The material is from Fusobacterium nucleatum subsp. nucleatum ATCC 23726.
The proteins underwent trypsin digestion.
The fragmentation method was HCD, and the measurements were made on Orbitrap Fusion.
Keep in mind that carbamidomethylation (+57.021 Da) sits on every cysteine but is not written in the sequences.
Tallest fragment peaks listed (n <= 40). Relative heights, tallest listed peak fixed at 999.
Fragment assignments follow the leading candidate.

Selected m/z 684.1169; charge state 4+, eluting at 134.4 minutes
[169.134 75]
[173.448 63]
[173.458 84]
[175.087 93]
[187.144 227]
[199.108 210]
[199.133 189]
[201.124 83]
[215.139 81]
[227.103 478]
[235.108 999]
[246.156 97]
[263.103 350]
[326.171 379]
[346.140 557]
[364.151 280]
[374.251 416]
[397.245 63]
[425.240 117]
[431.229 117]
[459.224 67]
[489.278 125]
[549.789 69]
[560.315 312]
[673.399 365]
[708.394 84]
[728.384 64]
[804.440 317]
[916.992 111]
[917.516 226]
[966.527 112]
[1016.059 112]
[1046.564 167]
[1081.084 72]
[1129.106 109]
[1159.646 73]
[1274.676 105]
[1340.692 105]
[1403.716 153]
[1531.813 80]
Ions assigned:
374.251  y(3)
489.278  y(4)
560.315  y(5)
673.399  y(6)
804.440  y(7)
917.516  y(8)
1046.564  y(9)
1159.646  y(10)
1274.676  y(11)
1403.716  y(12)
1531.813  y(13)
916.992  y(16)^2
966.527  y(17)^2
1016.059  y(18)^2
1129.106  y(20)^2
263.103  b(2)
364.151  b(3)
346.140  b(3)-H2O
459.224  b(4)-H2O
235.108  a(2)
187.144  int. TI-CO
199.108  int. PE-CO
201.124  int. VT
215.139  int. TI
227.103  int. PE
326.171  int. PEV
425.240  int. PEVV
Top candidate: DFTIPEVVTSIKEDIELMLADARK (99%)
Mods: none
Formula: C121H201N29O40S
Monoisotopic mass: 2732.4306 Da
Mass error: +2.9 ppm
Matched intensity: 85%
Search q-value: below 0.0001
From protein: Ferritin-like protein (HMPREF0397_0956, D5RCM1)
Residues: 85-108
Organism: Fusobacterium nucleatum
Precursor neutral mass: 2732.438 Da
Order taken from the database: D1-F2, P5-E6, T9-I11, A22-K24